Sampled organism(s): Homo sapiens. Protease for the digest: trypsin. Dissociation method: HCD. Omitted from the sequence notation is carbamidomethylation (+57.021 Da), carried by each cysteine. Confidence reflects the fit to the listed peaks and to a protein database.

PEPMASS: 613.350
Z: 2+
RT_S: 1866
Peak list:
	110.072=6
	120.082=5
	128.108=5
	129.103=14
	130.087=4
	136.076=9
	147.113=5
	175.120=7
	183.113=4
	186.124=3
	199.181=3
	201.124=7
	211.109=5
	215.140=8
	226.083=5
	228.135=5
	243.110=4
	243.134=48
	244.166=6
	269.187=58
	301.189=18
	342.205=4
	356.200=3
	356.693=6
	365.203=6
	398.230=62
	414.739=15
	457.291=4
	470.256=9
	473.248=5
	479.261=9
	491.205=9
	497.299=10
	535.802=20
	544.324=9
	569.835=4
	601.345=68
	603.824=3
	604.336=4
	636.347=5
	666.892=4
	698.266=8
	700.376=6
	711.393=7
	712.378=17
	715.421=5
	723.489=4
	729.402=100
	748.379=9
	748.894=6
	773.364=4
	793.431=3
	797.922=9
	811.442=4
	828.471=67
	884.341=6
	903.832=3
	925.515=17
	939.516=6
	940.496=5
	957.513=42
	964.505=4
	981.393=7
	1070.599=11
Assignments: 729.40 [y7] | 601.35 [y6] | 828.47 [y8] | 398.23 [b3] | 269.19 [b2] | 243.13 [internal LE] | 957.51 [y9] | 535.80 [y10²⁺] | 301.19 [y3] | 712.38 [y7-NH3] | 925.52 [b8] | 414.74 [y8²⁺] | 129.10 [y1-H2O] | 1070.60 [y10] | 497.30 [b4] | 470.26 [y9-H2O²⁺] | 544.32 [y5] | 479.26 [y9²⁺] | 215.14 [internal LE-CO] | 711.39 [y7-H2O] | 356.69 [y7-NH3²⁺] | 365.20 [y7²⁺] | 147.11 [y1] | 128.11 [a1] | 940.50 [y9-NH3] | 228.14 [internal VQ] | 130.09 [y1-NH3] | 457.29 [y4] | 342.21 [internal LEV] | 811.44 [y8-NH3] | 186.12 [y2-H2O] | 356.20 [y7-H2O²⁺]
Interpretation: (+42.01)-LLEVQGSRPGK [99%]
Chemical formula: C53H92N16O17; Bonds covered: 9 of 10; Protein: Serine/threonine-protein phosphatase PP1-alpha catalytic subunit (PPP1CA, P62136); Organism: Homo sapiens